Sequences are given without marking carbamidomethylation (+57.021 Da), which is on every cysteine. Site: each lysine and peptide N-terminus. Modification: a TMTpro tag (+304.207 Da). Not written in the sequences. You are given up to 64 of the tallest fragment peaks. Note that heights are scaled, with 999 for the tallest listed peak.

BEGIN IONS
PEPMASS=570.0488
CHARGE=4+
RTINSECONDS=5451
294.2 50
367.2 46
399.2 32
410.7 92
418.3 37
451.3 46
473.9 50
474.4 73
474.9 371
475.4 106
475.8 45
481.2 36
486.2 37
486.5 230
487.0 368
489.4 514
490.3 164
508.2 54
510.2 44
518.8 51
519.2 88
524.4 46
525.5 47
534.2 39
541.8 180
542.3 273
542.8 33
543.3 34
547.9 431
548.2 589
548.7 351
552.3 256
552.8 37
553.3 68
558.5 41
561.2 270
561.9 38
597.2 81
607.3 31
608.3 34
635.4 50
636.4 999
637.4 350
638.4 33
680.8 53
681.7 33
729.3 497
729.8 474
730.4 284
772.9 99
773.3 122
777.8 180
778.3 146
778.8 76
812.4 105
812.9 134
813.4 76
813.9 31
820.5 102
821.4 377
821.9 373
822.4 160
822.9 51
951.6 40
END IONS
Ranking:
1. LAFPSPFGHLSEGFSHSR (0.99)
Molecular formula: C99[13C]7H154N26[15N]2O28
Explained intensity: 40%
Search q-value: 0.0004
Species: Homo sapiens
Peak identities: y3 +HSR = 399.2, y4 +S = 486.2, y11^2 = 607.3, y12^2 +F = 680.8, y13^2 +P = 729.3, y14^2 +S = 773.3, y15^2 +P = 821.4, y15^3 = 548.2, y16^3 +F = 597.2, b1 +L = 418.3, b2 +A = 489.4, b3 +F = 636.4, b5 +PS = 820.5, y15-H2O^2 = 812.4, b2 iso1 = 490.3, b3 iso1 = 637.4

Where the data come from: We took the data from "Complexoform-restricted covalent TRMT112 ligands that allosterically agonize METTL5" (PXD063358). Source species: Homo sapiens. Conditions of this sample: strain: Ramos; material: cells; extract: streptavidin enrichment of probe-labelled proteins (protein-directed ABPP); method: TMT multiplex, MS3, Orbitrap; multiplexed conditions: DMSO or competitors FWG-1A, FWG-1B, FWG-2A, FWG-2B (50 µM, 3 h) followed by alkyne probes FWG-3A, FWG-3B, FWG-4A, FWG-4B (10 µM, 1 h); fraction: 01. The protease used was trypsin. Precursor fragmentation: CID. Low-resolution MS/MS; allow 0.5 m/z on fragment masses.